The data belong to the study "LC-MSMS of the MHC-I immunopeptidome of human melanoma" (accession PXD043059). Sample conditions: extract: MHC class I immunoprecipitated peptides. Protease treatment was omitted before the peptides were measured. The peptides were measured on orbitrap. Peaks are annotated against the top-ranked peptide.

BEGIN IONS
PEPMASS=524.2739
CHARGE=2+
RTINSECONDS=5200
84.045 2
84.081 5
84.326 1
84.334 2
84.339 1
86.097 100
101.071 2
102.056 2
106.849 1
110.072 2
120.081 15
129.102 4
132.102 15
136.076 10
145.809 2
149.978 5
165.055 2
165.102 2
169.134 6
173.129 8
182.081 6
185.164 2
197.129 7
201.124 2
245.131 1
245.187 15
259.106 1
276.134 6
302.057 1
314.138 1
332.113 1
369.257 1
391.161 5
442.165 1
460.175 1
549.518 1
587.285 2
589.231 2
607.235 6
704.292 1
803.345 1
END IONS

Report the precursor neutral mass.
Mass (neutral) 1046.533 Da, computed as (m/z − 1.00728) × 2.

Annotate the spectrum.
132.102 [y1+ +L] | 245.187 [y2+ +L] | 276.134 [b2+ +FQ] | 391.161 [b3+ +D] | 607.235 [b5+ +SE] | 704.292 [b6+ +P] | 259.106 [b2-NH3+] | 589.231 [b5-H2O+] | 169.134 [PV-CO internal] | 197.129 [PV internal] | 84.045 [imm. E-H2O] | 86.097 [imm. L/I] | 101.071 [imm. Q] | 102.056 [imm. E] | 120.081 [imm. F]

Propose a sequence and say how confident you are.
FQDSEPVLL (confidence 0.99)

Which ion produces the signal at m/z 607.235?
Identity of m/z 607.235: b5+ - the first 5 residues (FQDSE), charge 1+.

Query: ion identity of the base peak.
Peak m/z 86.097 -> imm. L/I: the immonium ion of leucine or isoleucine.